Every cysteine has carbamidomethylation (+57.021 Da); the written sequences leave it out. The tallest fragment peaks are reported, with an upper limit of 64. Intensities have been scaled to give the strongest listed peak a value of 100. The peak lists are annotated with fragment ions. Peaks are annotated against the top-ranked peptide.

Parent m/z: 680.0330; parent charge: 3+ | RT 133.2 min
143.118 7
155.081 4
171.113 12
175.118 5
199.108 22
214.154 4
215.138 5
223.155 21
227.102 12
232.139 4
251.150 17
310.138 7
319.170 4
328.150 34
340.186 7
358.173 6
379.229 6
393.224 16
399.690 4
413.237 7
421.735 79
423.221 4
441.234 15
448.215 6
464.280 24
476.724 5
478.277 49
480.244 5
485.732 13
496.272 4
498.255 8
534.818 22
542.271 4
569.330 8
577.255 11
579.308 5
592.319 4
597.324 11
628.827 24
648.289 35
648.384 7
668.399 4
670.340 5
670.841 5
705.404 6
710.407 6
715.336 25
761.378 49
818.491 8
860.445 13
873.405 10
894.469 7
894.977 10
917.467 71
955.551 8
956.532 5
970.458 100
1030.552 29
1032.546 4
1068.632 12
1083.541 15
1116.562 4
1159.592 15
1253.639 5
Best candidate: no peptide assigned

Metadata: Digestion: trypsin. The spectra come from Q Exactive, and fragmentation was by HCD.